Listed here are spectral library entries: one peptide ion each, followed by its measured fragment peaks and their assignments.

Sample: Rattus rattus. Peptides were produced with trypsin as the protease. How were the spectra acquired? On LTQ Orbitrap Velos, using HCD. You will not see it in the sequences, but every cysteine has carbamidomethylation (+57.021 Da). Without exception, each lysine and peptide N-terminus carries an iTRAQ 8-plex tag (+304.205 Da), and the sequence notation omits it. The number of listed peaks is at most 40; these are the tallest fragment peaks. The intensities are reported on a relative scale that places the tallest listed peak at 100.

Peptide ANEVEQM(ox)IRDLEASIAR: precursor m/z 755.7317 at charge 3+
    '102.055','15' imm E
    '112.087','14' imm R-17
    '143.100','12'
    '145.101','11'
    '158.092','22' y1-17
    '159.103','10'
    '161.111','12'
    '163.111','14'
    '175.119','100' y1
    '186.087','14'
    '201.124','14' internal SI
    '201.184','49'
    '203.184','24'
    '205.190','11'
    '219.194','15'
    '229.131','22' y2-17
    '244.093','16' internal NE
    '246.156','13' y2
    '315.130','17'
    '376.247','40' b1
    '445.120','60'
    '446.274','12' y4
    '490.290','27' b2
    '517.309','49' y5
    '572.327','14' y10^2
    '591.338','10' a3
    '619.332','57' b3
    '646.351','15' y6
    '677.876','16'
    '700.362','11'
    '718.404','24' b4
    '759.435','48' y7
    '791.931','13'
    '842.940','11'
    '847.444','25' b5
    '874.463','32' y8
    '913.475','13'
    '948.992','34'
    '1013.537','16' y9-17
    '1209.659','11'
Estimated confidence: very strong

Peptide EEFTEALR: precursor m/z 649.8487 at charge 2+
    '102.055','20' imm E
    '112.087','13' imm R-17
    '130.097','9'
    '136.076','10'
    '141.094','13'
    '143.100','12'
    '145.101','12'
    '147.108','7'
    '156.113','13'
    '157.097','7'
    '157.133','17'
    '158.092','39' y1-17
    '159.104','13'
    '161.111','15'
    '163.111','18'
    '175.119','100' y1
    '201.184','30'
    '203.184','19'
    '205.190','9'
    '213.087','11'
    '221.128','7'
    '231.100','30'
    '241.082','9'
    '249.123','15'
    '259.091','14'
    '259.108','9'
    '261.973','7'
    '271.176','13' y2-17
    '290.146','14'
    '302.135','10' internal TEA
    '342.146','7'
    '345.111','8'
    '359.240','16' y3
    '360.155','16'
    '419.253','7'
    '429.088','10'
    '434.252','27' b1
    '445.120','63'
    '471.187','8'
    '563.294','21' b2
Estimated confidence: very strong

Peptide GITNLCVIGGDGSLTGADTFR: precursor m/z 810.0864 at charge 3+
    '133.043','25' imm C(cam)
    '142.302','7'
    '158.092','12' y1-17
    '165.575','8'
    '173.517','8'
    '175.119','38' y1
    '203.118','9' y3-18^2
    '216.100','8' internal TN
    '279.678','10'
    '305.161','9'
    '322.189','21' y2
    '336.704','12'
    '362.232','49' b1
    '398.878','9'
    '402.251','11'
    '405.225','41' y3-18
    '423.235','24' y3
    '429.088','20'
    '440.920','8'
    '445.120','85'
    '447.318','16' a2
    '475.315','64' b2
    '478.275','10'
    '558.345','18' b3-18
    '576.361','19' b3
    '666.307','10' y6
    '690.407','100' b4
    '749.360','19' y7-18
    '766.066','11'
    '803.487','36' b5
    '862.458','9' y8-18
    '872.517','43'
    '873.500','21'
    '935.542','12'
    '963.518','28' b6
    '1006.507','18' y10-18
    '1467.316','9'
    '1523.017','8'
    '1652.238','8'
    '1923.924','8'
Estimated confidence: very strong